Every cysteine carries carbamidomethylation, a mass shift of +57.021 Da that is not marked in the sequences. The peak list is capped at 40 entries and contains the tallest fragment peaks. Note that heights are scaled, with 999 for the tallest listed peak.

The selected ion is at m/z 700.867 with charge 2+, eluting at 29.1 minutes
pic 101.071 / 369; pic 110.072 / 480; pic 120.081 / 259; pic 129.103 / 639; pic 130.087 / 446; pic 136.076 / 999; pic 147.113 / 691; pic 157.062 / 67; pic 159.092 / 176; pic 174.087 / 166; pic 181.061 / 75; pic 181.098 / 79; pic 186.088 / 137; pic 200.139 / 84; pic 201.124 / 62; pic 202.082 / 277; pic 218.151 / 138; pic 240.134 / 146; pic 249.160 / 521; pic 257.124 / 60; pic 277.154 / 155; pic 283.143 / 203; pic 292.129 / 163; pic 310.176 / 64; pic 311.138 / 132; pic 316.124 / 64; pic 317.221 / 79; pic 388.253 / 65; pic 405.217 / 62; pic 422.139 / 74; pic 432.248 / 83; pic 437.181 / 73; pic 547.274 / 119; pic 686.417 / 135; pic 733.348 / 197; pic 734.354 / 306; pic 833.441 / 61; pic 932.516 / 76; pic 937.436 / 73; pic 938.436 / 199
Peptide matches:
1) LYQYM(ox)LNAGLAK, almost certain
Matched intensity: 58% | Cleavages seen: 7 of 11 | Protein's organism: Homo sapiens | Neutral mass: 1399.719 Da
Peak identities: Y immonium 136.076, y1 147.113, y1-H2O 129.103, a2 249.160, y1-NH3 130.087, Q immonium 101.071, YQ internal 292.129, b2 277.154, y2 218.151, NA internal 186.088, y7 686.417, y2-H2O 200.139, y9-CH4SO 932.516, y4 388.253, b3 405.217, y2-NH3 201.124, y8 833.441
Another precursor seems to contribute: NSNM(ox)GFWDDAVK (2+), giving b2 202.082, b3 316.124, y3 317.221, y4 432.248, y5 547.274, y6 733.348, y8 937.436

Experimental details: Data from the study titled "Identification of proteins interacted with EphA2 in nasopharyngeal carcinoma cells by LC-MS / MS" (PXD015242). Derived from Homo sapiens. The peptides result from digestion with trypsin. Instrument: Q Exactive (fragmentation by HCD).